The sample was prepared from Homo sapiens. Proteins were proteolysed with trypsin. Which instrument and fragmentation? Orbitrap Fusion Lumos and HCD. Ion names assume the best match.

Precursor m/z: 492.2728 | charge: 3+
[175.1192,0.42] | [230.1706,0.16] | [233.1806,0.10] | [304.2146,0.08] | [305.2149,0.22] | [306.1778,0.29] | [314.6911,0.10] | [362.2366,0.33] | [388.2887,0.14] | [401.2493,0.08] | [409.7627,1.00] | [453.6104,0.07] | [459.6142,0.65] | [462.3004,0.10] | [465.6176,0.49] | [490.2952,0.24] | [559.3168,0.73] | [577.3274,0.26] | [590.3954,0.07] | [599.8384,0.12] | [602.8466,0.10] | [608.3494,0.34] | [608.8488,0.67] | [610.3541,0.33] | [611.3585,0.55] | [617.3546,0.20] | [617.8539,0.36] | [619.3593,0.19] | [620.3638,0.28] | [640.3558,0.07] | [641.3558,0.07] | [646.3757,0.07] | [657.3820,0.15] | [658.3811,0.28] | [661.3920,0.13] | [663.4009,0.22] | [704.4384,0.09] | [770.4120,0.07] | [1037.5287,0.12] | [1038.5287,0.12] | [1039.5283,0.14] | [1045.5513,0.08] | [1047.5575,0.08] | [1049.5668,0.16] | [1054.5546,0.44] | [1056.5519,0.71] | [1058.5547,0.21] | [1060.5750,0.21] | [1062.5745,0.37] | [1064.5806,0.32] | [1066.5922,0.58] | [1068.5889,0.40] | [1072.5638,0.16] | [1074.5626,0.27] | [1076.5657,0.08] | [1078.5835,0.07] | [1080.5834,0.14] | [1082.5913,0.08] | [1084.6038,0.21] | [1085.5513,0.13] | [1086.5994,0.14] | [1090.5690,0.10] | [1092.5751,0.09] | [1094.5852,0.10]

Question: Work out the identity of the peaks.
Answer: 175.1192 (y1); 304.2146 (y2(2+)); 409.7627 (y4(2+)); 362.2366 (b1); 490.2952 (b2); 590.3954 (y2-NH3); 704.4384 (y3-NH3); 401.2493 (y4-NH3(2+)); 559.3168 (b3-H3PO4); 770.4120 (b5-H3PO4); 462.3004 (a2); 459.6142 (prec-H3PO4(3+)); 305.2149 (cleaved tag)

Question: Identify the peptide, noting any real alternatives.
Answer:
1) [TMTpro]-GQS[Phospho]PNK[TMTpro]R (prob. 99%)